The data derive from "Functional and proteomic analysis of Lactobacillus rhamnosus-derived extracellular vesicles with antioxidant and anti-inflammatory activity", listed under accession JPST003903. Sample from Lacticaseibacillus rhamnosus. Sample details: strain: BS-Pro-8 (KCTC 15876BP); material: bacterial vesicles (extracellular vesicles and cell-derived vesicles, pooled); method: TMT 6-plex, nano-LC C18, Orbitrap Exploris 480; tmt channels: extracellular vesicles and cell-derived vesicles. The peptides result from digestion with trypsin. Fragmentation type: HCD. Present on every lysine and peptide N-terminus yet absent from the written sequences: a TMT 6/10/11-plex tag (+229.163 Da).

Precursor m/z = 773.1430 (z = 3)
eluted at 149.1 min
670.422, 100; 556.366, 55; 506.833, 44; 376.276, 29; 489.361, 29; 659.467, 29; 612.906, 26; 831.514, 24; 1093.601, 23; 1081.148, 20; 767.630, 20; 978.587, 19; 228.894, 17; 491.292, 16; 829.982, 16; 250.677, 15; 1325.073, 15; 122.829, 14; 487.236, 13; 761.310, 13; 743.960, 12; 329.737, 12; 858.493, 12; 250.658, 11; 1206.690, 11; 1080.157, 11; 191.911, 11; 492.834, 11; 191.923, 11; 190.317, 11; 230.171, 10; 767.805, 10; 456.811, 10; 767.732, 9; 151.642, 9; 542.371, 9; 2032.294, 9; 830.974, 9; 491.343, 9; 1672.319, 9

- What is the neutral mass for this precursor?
  M = (m/z − 1.00728) × 3 = 2316.407 Da.

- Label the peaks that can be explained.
  376.276 y1, 489.361 y2, 659.467 y4, 831.514 y6, 978.587 y7, 1093.601 y8, 1206.690 y9, 329.737 b2^2, 506.833 b6^2, 556.366 b7^2, 612.906 b8^2, 670.422 b9^2, 743.960 b10^2, 829.982 b12^2, 858.493 b13^2, 230.171 tag ion

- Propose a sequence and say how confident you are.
  #1 KAPVGTVIDFGDGLLK (confidence 99%)

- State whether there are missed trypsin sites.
  Missed sites: 1, after K1.

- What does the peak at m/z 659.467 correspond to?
  m/z 659.467 is y4: the last 4 residues (GLLK), charge 1+.

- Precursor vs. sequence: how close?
  The theoretical value, m/z 773.1415, yields a relative error of +2.0 ppm.